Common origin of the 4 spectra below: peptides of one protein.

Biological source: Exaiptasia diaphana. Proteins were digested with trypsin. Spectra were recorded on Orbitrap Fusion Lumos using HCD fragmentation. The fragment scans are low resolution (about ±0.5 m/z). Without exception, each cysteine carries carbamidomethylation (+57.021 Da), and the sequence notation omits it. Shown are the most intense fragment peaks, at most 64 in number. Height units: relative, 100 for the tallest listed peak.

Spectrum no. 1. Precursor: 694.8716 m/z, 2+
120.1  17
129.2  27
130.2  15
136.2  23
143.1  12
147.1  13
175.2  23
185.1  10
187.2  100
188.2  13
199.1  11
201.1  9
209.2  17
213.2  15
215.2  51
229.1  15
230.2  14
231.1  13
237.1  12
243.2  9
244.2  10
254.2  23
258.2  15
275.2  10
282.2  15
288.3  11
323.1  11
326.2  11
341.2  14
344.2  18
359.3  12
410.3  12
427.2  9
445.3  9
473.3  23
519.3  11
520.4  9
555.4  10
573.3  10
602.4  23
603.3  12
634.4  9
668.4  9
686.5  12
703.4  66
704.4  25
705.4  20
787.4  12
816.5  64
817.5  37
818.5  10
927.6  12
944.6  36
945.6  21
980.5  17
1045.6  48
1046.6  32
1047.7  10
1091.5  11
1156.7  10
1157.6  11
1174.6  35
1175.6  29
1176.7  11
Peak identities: y1 = 175.2, a2 = 187.2, b2 = 215.2, y2 = 288.3, b3-H2O = 326.2, b3 = 344.2, b4-H2O = 427.2, b4 = 445.3, y4 = 473.3, b5-H2O = 555.4, b5 = 573.3, y5 = 602.4, y5 13C = 603.3, b6-H2O = 668.4, y6 = 703.4, y6 13C = 704.4, b7 = 787.4, y7 = 816.5, y7 13C = 817.5, y8-NH3 = 927.6, y8 = 944.6, y8 13C = 945.6, y9 = 1045.6, y9 13C = 1046.6, y10-H2O = 1156.7, y10-NH3 = 1157.6, y10 = 1174.6, y10 13C = 1175.6
Match: TLETQLTEANIR
P(correct): 99%

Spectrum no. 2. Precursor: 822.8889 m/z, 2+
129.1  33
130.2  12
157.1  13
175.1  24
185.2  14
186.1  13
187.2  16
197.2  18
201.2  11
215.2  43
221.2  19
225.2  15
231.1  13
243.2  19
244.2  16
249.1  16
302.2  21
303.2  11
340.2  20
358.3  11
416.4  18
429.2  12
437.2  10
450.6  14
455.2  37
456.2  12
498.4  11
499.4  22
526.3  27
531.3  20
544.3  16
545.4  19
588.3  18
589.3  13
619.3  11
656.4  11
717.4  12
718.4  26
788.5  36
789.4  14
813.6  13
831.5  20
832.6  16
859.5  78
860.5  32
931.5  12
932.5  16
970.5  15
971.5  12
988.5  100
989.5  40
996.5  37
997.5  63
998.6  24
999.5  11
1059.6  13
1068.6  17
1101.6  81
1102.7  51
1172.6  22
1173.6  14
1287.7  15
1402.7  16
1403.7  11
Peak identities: y1-H2O = 157.1, y1 = 175.1, a2 = 215.2, b2-H2O = 225.2, b2 = 243.2, y2 = 303.2, b3-H2O = 340.2, b3 = 358.3, y3 = 416.4, b4-H2O = 455.2, b4-H2O 13C = 456.2, b5-H2O = 526.3, b5 = 544.3, y4 = 545.4, y5-H2O = 656.4, y6 = 788.5, y6 13C = 789.4, y7 = 859.5, y7 13C = 860.5, y8-H2O = 970.5, y8 = 988.5, y8 13C = 989.5, y9 = 1101.6, y9 13C = 1102.7, y10 = 1172.6, y10 13C = 1173.6, y11 = 1287.7, y12 = 1402.7, y12 13C = 1403.7
Match: ELDDALEANEELQR
P(correct): 99%

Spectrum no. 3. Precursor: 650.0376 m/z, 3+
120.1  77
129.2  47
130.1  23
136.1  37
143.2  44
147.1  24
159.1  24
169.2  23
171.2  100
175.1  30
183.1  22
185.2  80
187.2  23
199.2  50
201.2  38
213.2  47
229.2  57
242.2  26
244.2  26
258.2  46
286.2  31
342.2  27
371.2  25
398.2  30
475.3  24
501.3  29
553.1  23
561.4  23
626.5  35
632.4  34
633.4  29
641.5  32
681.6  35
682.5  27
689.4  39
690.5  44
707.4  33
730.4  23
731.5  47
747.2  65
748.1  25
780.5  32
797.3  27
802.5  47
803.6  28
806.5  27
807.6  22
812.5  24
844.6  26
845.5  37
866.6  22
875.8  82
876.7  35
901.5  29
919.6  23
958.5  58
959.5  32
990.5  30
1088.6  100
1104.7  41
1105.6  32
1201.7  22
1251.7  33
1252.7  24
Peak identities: F immonium = 120.1, a2 = 171.2, y1 = 175.1, b2 = 199.2, a3 = 258.2, b3 = 286.2, y9²⁺ = 553.1, y10²⁺ = 626.5, y11²⁺ = 690.5, y5 = 707.4, y12²⁺ = 747.2, y6 = 806.5, b8 = 844.6, y15-H2O²⁺ = 866.6, y15²⁺ = 875.8, b9 = 901.5, y7 = 919.6, y9 = 1104.7, y9 13C = 1105.6, y10 = 1251.7, y10 13C = 1252.7
Match: VVSAVLQFGQLVFKQER
P(correct): 99%

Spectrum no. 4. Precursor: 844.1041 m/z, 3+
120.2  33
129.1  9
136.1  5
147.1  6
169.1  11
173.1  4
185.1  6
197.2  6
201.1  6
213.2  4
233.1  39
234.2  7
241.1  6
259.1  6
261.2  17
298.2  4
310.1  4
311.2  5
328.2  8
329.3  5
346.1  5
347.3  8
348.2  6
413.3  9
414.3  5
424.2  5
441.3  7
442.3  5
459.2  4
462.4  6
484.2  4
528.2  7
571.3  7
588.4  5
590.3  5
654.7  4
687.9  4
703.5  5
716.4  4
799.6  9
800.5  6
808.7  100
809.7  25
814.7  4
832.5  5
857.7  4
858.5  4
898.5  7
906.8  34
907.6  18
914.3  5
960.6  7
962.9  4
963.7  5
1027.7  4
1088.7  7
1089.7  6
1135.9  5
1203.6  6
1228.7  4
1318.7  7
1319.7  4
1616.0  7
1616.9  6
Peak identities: F immonium = 120.2, y1-H2O = 129.1, y1 = 147.1, a2 = 233.1, b2 = 261.2, y3 = 347.3, b3 = 348.2, b6-H2O = 588.4, y5 = 590.3, y6 = 703.5, y12²⁺ = 716.4, y14-H2O²⁺ = 799.6, y14²⁺ = 808.7, y7 = 832.5, b9-NH3 = 898.5, y16²⁺ = 906.8, y8 = 960.6, y9 = 1088.7, y9 13C = 1089.7, y10 = 1203.6, y11 = 1318.7, y11 13C = 1319.7, y14 = 1616.0, y14 13C = 1616.9
Match: FLSNGSIPVPSIDDKQELQDSIK
P(correct): 99%

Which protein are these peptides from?
Uncharacterized protein (A0A913XA20).